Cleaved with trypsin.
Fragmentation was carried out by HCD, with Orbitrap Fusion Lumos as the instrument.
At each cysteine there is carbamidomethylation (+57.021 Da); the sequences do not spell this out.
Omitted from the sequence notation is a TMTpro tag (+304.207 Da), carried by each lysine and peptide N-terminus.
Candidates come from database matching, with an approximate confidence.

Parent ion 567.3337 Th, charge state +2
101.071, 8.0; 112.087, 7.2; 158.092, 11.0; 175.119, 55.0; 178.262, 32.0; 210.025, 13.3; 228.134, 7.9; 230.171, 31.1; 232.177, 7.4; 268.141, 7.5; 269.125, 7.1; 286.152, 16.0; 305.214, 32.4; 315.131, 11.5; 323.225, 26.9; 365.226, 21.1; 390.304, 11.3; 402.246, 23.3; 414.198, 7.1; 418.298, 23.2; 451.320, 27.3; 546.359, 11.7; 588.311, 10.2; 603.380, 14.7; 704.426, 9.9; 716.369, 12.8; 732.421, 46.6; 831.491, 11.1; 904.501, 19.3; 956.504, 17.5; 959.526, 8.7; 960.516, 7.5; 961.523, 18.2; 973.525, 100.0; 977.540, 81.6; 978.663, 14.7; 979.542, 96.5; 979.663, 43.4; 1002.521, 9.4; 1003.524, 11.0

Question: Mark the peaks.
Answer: 175.119 (y1), 402.246 (y3), 588.311 (y5), 716.369 (y6), 418.298 (b1), 546.359 (b2), 603.380 (b3), 732.421 (b4), 831.491 (b5), 158.092 (y1-NH3), 286.152 (y2-NH3), 390.304 (a1), 704.426 (a4), 315.131 (internal QGE), 414.198 (internal QGEV), 101.071 (Q immonium), 112.087 (R-NH3 immonium), 305.214 (tag ion)

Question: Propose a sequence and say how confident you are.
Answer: LQGEVQR
Match confidence: 99%

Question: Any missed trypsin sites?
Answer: The peptide contains none.

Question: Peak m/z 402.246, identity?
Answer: That peak, m/z 402.246, is y3: the last 3 residues (VQR), charge 1+.

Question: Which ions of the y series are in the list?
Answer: y1, y3, y5 and y6.